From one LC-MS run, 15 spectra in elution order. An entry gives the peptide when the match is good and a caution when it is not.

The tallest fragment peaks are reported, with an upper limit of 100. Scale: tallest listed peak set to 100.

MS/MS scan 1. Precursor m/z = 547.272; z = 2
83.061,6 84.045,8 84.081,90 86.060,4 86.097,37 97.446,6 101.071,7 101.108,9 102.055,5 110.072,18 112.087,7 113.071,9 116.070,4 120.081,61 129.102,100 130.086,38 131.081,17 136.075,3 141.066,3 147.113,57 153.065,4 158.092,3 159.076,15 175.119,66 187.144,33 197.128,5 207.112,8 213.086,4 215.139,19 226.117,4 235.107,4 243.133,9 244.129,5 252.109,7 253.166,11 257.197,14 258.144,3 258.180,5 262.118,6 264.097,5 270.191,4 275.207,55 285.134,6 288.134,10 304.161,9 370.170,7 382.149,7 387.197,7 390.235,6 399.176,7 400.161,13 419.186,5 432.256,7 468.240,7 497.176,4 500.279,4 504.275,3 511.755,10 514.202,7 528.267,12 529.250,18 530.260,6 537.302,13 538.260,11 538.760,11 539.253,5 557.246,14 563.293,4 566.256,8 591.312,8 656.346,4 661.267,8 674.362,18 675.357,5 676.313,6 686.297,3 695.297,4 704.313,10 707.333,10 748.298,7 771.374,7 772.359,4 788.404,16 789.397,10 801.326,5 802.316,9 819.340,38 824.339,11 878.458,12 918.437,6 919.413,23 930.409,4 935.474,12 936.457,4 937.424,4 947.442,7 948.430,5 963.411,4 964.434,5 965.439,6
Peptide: no reliable match

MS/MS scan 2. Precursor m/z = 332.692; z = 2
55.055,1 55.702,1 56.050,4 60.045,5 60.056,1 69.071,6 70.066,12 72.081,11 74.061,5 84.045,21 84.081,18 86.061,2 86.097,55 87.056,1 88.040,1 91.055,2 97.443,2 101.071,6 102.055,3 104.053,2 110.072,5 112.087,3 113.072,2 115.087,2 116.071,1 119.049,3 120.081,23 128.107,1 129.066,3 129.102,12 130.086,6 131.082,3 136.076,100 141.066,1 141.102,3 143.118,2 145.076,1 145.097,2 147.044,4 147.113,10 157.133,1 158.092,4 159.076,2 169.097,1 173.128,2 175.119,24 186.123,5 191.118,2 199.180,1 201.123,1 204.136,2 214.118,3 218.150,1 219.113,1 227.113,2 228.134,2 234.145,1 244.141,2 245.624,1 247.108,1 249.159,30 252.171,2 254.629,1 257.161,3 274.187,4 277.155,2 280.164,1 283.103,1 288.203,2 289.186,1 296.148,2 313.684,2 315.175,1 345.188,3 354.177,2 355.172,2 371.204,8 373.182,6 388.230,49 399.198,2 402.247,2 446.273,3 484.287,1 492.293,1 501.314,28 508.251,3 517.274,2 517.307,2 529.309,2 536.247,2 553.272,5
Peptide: no reliable match

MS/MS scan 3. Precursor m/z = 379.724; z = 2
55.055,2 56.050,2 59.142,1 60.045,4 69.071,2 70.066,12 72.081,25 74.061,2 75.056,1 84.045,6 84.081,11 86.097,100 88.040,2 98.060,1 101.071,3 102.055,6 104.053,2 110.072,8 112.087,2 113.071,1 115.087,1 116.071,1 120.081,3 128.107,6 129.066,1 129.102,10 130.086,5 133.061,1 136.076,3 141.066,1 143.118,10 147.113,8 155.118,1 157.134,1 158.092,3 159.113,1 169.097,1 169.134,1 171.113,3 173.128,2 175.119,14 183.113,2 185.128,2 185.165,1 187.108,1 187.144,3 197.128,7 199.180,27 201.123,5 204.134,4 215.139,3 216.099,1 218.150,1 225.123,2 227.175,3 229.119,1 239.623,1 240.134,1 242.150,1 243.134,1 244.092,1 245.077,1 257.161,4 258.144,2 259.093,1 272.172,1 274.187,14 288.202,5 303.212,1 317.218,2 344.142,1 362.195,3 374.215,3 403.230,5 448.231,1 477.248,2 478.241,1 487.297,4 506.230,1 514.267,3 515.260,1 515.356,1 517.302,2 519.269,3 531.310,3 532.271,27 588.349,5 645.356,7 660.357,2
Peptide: ILENAAK
Chance of being right: 75%
Alternatives: n/a
Ion assignments:
147.11	y1
218.15	y2
403.23	y4
532.27	y5
645.36	y6
227.18	b2
129.10	y1-H2O
130.09	y1-NH3
201.12	y2-NH3
199.18	a2
215.14	int(LE-CO)
216.10	int(EN-CO)
225.12	int(LE-H2O)
243.13	int(LE)
244.09	int(EN)
84.05	imm(E-H2O)
84.08	imm(K-NH3)
86.10	imm(L/I)
102.06	imm(E)

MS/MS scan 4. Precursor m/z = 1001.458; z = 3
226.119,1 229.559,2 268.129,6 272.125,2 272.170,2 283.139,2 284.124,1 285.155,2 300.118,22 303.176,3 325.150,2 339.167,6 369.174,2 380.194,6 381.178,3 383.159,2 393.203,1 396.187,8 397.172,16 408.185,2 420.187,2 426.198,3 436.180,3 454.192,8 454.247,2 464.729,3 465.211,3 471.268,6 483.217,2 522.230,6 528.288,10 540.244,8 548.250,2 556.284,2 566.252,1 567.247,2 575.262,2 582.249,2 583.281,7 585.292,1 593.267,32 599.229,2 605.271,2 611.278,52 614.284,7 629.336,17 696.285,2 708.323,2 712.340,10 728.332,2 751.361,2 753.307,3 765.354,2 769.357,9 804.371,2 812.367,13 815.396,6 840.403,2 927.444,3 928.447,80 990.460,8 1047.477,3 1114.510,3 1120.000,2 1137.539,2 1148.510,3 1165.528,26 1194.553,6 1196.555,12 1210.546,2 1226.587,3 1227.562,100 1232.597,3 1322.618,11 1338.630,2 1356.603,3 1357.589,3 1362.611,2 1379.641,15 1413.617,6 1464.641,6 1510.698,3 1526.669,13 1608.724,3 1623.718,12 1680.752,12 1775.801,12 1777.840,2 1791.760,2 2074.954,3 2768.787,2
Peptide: no confident match

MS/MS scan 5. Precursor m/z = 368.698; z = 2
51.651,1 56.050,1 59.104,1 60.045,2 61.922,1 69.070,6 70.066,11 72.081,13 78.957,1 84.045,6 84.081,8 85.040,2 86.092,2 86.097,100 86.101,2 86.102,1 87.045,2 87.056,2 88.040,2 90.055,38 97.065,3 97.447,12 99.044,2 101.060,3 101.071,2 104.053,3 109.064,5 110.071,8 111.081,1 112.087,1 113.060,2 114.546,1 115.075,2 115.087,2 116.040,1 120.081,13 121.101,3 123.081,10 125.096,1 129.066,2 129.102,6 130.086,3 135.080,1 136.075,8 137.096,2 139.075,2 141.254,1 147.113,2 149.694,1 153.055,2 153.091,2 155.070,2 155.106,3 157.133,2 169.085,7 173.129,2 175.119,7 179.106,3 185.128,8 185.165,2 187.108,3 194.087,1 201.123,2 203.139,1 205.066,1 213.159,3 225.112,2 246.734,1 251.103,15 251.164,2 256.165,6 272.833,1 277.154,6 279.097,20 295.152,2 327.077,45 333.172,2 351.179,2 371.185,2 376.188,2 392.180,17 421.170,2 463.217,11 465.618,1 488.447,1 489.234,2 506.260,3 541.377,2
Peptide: DYLAAIA
Chance of being right: 40%
Alternatives: DYLAALA - 15%
The I/L forms fit the peaks equally well.
Ion assignments, taking the likeliest candidate:
90.06	y1
203.14	y2
279.10	b2
392.18	b3
463.22	b4
185.13	y2-H2O
256.17	y3-H2O
88.04	a1
251.10	a2
277.15	int(YL)
86.10	imm(L/I)
136.08	imm(Y)

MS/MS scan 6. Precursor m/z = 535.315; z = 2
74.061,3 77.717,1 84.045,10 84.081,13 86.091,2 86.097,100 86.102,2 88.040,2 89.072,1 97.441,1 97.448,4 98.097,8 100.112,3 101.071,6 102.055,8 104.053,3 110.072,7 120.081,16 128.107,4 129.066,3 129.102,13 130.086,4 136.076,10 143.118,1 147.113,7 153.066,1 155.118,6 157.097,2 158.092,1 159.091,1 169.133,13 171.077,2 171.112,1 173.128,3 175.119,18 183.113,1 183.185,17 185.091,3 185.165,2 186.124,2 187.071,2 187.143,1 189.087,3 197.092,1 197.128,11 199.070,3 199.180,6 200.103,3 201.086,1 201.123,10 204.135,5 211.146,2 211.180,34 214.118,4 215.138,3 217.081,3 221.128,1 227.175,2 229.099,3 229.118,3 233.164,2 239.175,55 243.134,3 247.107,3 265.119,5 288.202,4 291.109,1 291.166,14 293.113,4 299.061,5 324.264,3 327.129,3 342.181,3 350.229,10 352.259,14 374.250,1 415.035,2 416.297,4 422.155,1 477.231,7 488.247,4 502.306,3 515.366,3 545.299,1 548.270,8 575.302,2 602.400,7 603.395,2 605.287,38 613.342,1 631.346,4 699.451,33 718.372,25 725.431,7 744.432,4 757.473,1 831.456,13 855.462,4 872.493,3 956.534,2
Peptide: no reliable match

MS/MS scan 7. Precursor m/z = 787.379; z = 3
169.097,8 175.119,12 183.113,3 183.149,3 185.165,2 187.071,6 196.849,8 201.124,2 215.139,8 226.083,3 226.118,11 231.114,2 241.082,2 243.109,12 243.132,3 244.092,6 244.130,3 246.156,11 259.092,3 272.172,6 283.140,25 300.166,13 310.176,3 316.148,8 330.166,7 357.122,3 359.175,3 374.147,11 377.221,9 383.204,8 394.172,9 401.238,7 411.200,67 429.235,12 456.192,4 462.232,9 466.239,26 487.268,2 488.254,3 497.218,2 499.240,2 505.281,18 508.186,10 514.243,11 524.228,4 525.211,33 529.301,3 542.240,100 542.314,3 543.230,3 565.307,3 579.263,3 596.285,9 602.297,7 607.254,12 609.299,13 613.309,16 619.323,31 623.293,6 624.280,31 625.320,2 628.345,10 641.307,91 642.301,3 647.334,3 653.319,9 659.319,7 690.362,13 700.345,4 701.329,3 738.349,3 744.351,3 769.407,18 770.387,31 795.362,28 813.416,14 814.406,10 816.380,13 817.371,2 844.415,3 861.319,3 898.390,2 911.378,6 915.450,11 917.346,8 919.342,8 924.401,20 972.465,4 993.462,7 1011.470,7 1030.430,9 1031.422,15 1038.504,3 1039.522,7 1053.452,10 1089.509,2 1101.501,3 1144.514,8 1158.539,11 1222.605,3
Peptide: no peptide assigned

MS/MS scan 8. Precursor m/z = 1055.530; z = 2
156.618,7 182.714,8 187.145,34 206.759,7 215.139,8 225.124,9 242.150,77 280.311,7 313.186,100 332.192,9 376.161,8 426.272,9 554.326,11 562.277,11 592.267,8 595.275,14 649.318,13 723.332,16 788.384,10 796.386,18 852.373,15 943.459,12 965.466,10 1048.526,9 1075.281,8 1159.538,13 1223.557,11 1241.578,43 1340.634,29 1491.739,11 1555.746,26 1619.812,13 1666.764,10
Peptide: not identified

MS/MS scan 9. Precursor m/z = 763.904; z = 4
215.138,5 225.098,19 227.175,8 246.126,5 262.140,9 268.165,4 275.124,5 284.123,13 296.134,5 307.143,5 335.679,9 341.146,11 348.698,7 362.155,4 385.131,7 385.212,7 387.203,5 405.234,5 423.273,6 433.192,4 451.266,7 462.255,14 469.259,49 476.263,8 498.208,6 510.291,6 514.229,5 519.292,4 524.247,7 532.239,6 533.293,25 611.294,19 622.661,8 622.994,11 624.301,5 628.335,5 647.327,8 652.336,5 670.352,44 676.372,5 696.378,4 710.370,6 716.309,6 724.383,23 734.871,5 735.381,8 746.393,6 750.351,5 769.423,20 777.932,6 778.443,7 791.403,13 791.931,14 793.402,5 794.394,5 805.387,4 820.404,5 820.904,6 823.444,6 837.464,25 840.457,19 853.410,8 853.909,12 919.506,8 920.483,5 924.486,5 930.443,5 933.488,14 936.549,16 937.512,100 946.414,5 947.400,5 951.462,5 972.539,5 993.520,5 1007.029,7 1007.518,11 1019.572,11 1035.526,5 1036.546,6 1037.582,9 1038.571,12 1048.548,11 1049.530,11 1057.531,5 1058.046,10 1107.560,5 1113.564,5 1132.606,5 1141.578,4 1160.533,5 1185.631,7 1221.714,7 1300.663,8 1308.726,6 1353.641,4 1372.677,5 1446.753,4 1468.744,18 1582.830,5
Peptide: MVTAVPAVFSKLVTMLNASGSTHFTRMR
Chance of being right: 50%
Alternatives: n/a
Ion assignments:
462.26	y3
710.37	y5
670.35	b7
769.42	b8
937.51	b18++
652.34	b7-H2O
268.17	int(AVP)

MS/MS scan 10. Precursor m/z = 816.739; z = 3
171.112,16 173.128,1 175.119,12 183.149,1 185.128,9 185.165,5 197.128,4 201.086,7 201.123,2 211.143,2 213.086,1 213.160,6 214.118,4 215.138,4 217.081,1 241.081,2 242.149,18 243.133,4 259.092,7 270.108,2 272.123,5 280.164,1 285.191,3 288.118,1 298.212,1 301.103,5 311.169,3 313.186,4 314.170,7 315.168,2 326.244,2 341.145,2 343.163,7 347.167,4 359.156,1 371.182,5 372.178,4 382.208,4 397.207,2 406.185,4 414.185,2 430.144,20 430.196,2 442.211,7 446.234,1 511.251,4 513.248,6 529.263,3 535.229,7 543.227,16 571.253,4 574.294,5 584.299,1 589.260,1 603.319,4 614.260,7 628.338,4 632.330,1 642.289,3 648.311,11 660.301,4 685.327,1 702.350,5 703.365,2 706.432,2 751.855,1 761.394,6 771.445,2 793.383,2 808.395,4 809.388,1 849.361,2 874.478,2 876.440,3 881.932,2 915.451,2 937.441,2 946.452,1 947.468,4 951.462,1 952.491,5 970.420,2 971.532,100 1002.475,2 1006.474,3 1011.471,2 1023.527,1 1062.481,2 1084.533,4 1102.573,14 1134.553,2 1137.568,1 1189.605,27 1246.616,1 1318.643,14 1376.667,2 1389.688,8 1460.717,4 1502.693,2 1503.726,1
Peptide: unknown

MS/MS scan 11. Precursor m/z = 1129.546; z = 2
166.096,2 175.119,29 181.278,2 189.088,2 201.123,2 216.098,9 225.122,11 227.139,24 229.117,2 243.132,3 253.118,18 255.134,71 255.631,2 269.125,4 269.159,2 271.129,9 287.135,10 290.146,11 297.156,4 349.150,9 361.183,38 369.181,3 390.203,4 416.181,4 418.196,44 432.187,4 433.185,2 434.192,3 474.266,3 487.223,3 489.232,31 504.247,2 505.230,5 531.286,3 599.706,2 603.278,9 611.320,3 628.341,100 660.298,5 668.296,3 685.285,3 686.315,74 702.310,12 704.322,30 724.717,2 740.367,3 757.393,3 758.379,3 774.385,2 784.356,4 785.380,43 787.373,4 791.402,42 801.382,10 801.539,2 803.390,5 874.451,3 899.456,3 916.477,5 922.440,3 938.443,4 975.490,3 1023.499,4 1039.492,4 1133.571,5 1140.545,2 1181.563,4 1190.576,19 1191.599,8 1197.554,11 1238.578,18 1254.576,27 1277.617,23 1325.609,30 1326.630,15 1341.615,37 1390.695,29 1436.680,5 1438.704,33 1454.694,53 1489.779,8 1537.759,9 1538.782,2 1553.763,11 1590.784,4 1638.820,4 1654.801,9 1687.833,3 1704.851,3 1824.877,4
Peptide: unassigned

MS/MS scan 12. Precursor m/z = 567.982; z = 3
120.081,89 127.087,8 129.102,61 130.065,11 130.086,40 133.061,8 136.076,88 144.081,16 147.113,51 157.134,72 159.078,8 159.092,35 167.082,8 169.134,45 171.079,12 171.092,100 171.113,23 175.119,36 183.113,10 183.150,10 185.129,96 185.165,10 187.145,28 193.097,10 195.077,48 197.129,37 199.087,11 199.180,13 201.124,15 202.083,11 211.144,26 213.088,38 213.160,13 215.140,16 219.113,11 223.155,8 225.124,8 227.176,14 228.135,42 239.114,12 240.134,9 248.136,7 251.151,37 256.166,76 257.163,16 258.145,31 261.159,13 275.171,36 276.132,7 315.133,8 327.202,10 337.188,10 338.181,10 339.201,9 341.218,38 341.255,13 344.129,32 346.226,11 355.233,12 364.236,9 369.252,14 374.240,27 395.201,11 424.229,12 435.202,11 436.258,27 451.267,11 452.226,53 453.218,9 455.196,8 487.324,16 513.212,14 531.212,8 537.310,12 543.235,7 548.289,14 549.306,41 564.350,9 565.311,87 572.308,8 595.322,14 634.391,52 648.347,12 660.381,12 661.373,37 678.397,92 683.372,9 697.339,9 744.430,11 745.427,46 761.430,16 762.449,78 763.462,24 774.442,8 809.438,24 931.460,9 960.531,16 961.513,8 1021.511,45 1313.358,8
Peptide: unidentified

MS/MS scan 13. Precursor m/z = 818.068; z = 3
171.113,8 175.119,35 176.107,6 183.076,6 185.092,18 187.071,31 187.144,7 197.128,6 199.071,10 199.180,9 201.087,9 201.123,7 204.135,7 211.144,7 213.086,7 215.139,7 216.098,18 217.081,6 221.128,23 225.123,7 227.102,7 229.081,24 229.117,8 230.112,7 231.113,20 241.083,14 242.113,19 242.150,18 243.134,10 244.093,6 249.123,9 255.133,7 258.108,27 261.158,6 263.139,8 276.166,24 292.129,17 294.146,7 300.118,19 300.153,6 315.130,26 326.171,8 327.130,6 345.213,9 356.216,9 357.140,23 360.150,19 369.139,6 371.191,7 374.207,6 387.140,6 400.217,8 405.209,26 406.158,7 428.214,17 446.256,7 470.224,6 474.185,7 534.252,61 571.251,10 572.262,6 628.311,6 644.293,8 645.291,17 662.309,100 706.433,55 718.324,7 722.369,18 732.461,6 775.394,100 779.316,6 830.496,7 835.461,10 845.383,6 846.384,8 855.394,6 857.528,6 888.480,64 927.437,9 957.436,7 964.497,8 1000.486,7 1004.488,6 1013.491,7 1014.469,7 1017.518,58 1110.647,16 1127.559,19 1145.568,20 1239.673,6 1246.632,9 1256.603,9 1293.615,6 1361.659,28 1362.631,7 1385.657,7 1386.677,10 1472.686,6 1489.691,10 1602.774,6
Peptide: not identified

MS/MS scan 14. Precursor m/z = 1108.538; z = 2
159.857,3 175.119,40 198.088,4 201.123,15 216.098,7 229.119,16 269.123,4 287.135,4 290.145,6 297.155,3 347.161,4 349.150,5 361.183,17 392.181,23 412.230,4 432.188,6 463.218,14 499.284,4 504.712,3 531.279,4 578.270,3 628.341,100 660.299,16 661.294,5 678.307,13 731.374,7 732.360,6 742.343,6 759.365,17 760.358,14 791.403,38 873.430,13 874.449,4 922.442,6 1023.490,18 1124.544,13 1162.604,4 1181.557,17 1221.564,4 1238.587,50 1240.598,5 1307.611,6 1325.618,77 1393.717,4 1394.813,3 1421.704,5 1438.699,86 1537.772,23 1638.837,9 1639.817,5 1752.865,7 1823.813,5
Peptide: no confident match
Several fragments fit a peptide of similar m/z: DLYANTVLSGGTTMYPGIADR, charge 2, m/z 1108.04; its peaks: y1 175.12, b2 229.12, y2 290.15, y3 361.18, b3 392.18, b4 463.22, y6 628.34, b6 678.31, y7 791.40, y8 922.44, y9 1023.49, y10 1124.54, y11 1181.56, y12 1238.59, y13 1325.62, y14 1438.70, y15 1537.77, y17 1752.87

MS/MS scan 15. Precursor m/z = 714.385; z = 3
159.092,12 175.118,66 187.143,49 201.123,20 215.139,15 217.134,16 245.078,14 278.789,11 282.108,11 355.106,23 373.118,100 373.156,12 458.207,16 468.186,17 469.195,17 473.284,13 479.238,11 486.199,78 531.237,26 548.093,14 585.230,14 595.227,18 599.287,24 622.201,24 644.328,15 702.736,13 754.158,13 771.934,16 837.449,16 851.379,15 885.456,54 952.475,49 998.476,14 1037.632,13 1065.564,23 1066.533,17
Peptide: [Gln->pyro-Glu]-QC[Carbamidomethyl]TLLLFLQRPWEVAQR
Chance of being right: 80%
Alternatives: n/a
Ion assignments:
175.12	y1
473.28	y4
885.46	y7
771.93	y12++
373.12	b3
486.20	b4
599.29	b5
355.11	b3-H2O
468.19	b4-H2O
458.21	a4
187.14	int(TL-CO)
215.14	int(TL)
159.09	imm(W)

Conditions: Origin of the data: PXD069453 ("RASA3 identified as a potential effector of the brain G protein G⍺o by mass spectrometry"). The sample was taken from Mus musculus. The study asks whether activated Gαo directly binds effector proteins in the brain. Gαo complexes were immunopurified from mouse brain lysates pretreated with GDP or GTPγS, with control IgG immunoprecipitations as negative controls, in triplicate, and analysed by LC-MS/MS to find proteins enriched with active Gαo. Sample conditions: material: whole brain lysate immunoprecipitate; treatment: anti-Gαo IP, GTPγS; dose: 100 µM nucleotide; extract: gel plug in-gel tryptic digest. The digestion used trypsin. The mass spectrometer used was Q Exactive Plus, with HCD as the fragmentation method.